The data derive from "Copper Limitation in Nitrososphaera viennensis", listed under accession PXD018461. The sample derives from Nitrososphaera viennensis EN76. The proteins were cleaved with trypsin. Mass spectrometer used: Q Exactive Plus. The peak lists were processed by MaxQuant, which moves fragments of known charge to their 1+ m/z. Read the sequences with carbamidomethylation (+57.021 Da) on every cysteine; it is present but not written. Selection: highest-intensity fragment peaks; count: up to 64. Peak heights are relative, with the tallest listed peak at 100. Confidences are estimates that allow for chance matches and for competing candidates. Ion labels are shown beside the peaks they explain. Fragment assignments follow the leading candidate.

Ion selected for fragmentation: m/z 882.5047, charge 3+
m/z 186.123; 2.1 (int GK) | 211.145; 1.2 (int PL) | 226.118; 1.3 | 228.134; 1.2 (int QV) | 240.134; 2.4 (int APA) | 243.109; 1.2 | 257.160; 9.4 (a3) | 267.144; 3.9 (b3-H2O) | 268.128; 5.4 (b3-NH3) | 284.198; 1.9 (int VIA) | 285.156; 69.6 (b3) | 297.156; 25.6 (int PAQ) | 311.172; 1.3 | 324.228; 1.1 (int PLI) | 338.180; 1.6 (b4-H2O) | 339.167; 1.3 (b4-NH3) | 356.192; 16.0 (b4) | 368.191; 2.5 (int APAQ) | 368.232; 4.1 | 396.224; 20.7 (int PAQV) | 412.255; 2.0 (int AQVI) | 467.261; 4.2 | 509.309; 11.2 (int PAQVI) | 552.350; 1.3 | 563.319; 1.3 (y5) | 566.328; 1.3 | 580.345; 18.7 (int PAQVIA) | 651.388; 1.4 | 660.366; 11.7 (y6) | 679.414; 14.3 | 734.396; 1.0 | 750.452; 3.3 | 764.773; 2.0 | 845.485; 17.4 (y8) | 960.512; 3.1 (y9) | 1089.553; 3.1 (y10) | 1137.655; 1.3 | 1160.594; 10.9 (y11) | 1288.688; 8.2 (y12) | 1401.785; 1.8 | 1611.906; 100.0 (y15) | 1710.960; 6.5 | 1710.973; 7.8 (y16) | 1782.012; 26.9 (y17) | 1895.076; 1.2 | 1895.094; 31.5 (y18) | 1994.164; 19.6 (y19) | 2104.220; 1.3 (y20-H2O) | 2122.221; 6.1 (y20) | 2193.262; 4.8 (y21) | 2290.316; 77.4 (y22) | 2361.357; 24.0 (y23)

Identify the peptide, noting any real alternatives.
NGLAPAQVIAVPLIKAEDGKPISSTR
Confidence in the match: confident
Could also be: -

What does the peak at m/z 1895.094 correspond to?
For m/z 1895.094, the assignment is y18: the last 18 residues (IAVPLIKAEDGKPISSTR), charge 1+.